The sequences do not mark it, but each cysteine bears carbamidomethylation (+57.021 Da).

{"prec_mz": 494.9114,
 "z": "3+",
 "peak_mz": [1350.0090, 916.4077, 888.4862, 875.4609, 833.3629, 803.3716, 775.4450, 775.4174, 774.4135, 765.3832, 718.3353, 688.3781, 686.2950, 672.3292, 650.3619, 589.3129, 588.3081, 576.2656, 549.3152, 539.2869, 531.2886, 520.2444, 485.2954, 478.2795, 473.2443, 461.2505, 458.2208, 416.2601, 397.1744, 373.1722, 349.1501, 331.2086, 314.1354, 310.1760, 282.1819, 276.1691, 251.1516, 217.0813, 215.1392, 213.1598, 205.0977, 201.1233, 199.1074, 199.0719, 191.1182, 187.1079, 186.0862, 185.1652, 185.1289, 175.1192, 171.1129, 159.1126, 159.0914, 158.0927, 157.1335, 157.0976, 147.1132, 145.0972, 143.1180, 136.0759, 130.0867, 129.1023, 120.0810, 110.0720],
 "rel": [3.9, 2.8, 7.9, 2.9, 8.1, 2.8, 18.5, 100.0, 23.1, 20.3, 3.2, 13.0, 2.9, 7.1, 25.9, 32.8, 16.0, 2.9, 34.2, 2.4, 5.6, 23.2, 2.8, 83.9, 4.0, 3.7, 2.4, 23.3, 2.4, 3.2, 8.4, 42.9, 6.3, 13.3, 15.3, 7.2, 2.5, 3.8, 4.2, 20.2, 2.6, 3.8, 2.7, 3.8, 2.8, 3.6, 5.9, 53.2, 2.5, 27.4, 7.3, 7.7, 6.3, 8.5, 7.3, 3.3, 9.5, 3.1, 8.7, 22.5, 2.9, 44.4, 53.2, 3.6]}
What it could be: {"FKEDPTDTAFGVR": "secure, 99%"}
Modified residues: none; Protein match: Reverse transcriptase domain-containing protein (SMACR_06591, A0A8S8ZYK5); Residues: 472-484
Peaks accounted for: 175.1192 -> y1 | 331.2086 -> y3 | 478.2795 -> y4 | 549.3152 -> y5 | 650.3619 -> y6 | 765.3832 -> y7 | 276.1691 -> b2 | 520.2444 -> b4 | 718.3353 -> b6 | 833.3629 -> b7 | 158.0927 -> y1-NH3 | 461.2505 -> y4-NH3 | 473.2443 -> y9-H2O²⁺ | 916.4077 -> b8-H2O | 314.1354 -> internal-DPT | 373.1722 -> internal-KED | 120.0810 -> Imm-F

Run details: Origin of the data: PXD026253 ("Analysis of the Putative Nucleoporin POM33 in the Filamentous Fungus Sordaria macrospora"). The sample was sourced from Sordaria macrospora. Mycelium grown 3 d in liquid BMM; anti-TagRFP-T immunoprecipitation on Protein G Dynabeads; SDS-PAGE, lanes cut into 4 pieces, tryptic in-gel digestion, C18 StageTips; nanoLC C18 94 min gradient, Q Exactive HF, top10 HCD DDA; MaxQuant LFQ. Sample conditions: material: mycelium; medium: biomalt maize medium (BMM), liquid; time: 3 days growth; extract: anti-TagRFP-T pulldown, in-gel tryptic digest. The sample was digested using trypsin. Source instrument: Q Exactive HF. Charge deconvolution was applied to those fragments whose charge was readable.